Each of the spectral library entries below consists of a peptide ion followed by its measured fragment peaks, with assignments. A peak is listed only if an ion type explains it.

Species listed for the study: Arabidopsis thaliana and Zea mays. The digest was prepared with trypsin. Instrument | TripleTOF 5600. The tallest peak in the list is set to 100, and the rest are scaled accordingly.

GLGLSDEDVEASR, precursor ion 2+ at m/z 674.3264
143.123: 32 "a2+"
171.116: 23 "b2+"
228.140: 49 "b3+"
313.225: 22 "a4+"
315.170: 16 "y3-H2O+"
333.200: 16 "y3+"
341.216: 10 "b4+"
415.190: 10 "int(DVEA)"
428.243: 7 "b5+"
462.237: 46 "y4+"
561.315: 39 "y5+"
665.342: 10 "precursor-H2O++"
676.321: 44 "y6+"
787.371: 13 "b8+"
788.347: 6 "y7-NH3+"
805.363: 37 "y7+"
920.394: 40 "y8+"
989.415: 16 "y9-H2O+"
1007.420: 100 "y9+"
1120.522: 6 "y10+"
1177.538: 42 "y11+"
1178.526: 10 "y11+ 13C"
Reliability: 99%

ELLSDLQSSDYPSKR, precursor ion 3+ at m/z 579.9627
201.127: 22 "int(LS)"
215.147: 52 "a2+"
229.115: 14 "int(DL)"
316.157: 24 "int(LSD)"
338.214: 14 "b3-H2O+"
425.247: 11 "b4-H2O+"
470.288: 8 "y4-NH3+"
487.301: 59 "y4+"
525.744: 10 "y9-NH3++"
590.791: 28 "y10++"
648.307: 21 "y11++"
650.368: 38 "y5+"
682.837: 10 "y12-H2O++"
739.384: 11 "y13-H2O++"
748.375: 36 "y13++"
748.890: 22 "y13++ 13C"
765.385: 18 "y6+"
852.409: 43 "y7+"
939.437: 100 "y8+"
1050.484: 11 "y9-NH3+"
1067.519: 17 "y9+"
1180.623: 24 "y10+"
1382.675: 100 "y12+"
Reliability: 99%

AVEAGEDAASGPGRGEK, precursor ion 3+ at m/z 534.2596
143.121: 40 "a2+"
171.117: 28 "b2+"
187.074: 5 "int(GE)"
258.109: 7 "int(EAG)"
300.156: 10 "b3+"
302.095: 6 "int(GED)"
371.198: 4 "b4+"
373.143: 7 "int(AGED)"
387.152: 3 "int(EAGE)"
642.315: 4 "y14-H2O++"
643.369: 10 "y6+"
651.319: 33 "y14++"
683.362: 4 "y7-NH3+"
700.372: 21 "y7+"
770.390: 3 "y8-NH3+"
787.391: 19 "y8+"
841.446: 3 "y9-NH3+"
858.446: 5 "y9+"
929.491: 8 "y10+"
1044.505: 12 "y11+"
1155.553: 3 "y12-H2O+"
1173.535: 7 "y12+"
1212.568: 3 "y13-H2O+"
1230.568: 7 "y13+"
1284.557: 5 "y14-NH3+"
1301.581: 22 "y14+"
1412.656: 23 "y15-H2O+"
1430.661: 100 "y15+"
1529.765: 5 "y16+"
Reliability: 99%

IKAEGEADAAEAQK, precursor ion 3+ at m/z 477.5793
187.074: 12 "int(EG)"
201.089: 12 "int(AE)"
242.192: 5 "b2+"
258.112: 7 "int(AEG)"
258.148: 12 "y2-NH3+"
273.655: 6 "y5++"
275.172: 7 "y2+"
314.672: 7 "b6++"
329.141: 6 "int(EAQ)"
329.180: 7 "y3-NH3+"
346.204: 19 "y3+"
442.258: 6 "b4+"
457.246: 13 "y4-H2O+"
458.194: 5 "y9-NH3++"
475.249: 39 "y4+"
499.295: 5 "b5+"
529.266: 7 "y5-NH3+"
543.245: 6 "b11++"
546.294: 100 "y5+"
610.314: 8 "b6-H2O+"
617.318: 38 "y6+"
628.329: 25 "b6+"
699.362: 9 "b7+"
714.342: 5 "y7-H2O+"
732.353: 28 "y7+"
796.367: 6 "b8-H2O+"
803.401: 6 "y8+"
814.393: 19 "b8+"
867.422: 5 "b9-H2O+"
885.441: 13 "b9+"
956.469: 5 "b10+"
1171.527: 9 "y12-H2O+"
1317.625: 5 "y13+"
Reliability: 99%